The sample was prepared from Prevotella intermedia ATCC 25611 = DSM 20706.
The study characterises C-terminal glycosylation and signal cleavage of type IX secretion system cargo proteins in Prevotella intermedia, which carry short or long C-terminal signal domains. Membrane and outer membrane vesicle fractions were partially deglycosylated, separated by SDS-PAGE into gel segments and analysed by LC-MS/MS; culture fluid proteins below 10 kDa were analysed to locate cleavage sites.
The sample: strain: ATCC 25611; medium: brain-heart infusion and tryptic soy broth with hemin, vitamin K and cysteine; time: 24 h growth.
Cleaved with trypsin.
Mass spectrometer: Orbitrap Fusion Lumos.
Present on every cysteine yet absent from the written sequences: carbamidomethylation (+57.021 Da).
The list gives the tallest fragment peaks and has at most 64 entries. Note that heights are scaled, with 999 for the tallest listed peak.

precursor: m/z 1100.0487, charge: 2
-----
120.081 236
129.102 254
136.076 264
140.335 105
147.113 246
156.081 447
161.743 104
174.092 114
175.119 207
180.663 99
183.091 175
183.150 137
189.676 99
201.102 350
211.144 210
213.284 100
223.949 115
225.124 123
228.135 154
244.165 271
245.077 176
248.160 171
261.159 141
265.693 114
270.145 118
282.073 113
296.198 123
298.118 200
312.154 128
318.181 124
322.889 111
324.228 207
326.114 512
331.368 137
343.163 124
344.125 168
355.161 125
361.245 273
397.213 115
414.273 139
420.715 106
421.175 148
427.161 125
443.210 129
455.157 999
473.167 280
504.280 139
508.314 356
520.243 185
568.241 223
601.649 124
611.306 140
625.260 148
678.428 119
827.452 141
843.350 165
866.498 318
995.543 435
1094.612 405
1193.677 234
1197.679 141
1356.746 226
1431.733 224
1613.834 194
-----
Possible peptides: {"(+42.01)-WDEIGAEYVVESTGLFLTK": "85%"}
Calculated monoisotopic mass: 2198.0783 Da | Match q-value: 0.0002 | Neutral mass: 2198.083 Da
Fragment matches:
| m/z | ion |
|---|---|
| 120.08 | F immonium |
| 129.10 | y1-18 |
| 136.08 | Y immonium |
| 147.11 | y1 |
| 201.10 | a1 |
| 245.08 | int. DE |
| 248.16 | y2 |
| 261.16 | int. LF |
| 318.18 | int. GLF |
| 326.11 | b2-18 |
| 344.13 | b2 |
| 361.25 | y3 |
| 421.18 | int. GAEY |
| 455.16 | b3-18 |
| 473.17 | b3 |
| 508.31 | y4 |
| 568.24 | b4-18 |
| 625.26 | b5-18 |
| 678.43 | y6 |
| 843.35 | b7 |
| 866.50 | y8 |
| 995.54 | y9 |
| 1094.61 | y10 |
| 1193.68 | y11 |
| 1356.75 | y12 |
| 1613.83 | y15 |